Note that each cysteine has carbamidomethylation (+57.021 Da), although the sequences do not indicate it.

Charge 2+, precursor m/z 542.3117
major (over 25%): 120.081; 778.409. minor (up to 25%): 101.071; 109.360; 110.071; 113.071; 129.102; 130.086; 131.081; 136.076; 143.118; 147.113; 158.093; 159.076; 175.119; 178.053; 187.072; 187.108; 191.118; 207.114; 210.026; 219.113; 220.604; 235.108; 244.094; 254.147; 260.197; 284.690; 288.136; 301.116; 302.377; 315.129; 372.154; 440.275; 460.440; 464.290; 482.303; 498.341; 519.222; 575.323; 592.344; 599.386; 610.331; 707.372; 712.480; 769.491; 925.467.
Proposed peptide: DAQGLTPILR (0.99)
Elemental formula: C47H82N14O15
Error: +0.4 ppm
Explained intensity: 28%
Cleavages seen: 6 of 9
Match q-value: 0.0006
Order not fixed by the main ion series: D1-A2, P7-L9
Explained peaks: 778.409 [b_8-H2O] | 159.076 [a_2] | 769.491 [y_7] | 175.119 [y_1] | 599.386 [y_5] | 498.341 [y_4] | 101.071 [immonium Q] | 187.072 [b_2] | 712.480 [y_6] | 440.275 [y_8-H2O^2] | 372.154 [b_4] | 158.093 [y_1-NH3] | 315.129 [b_3]

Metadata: The digesting enzyme was trypsin. What were the spectra measured on? Orbitrap Fusion. The software merged each recognised isotope cluster into one peak at charge 1.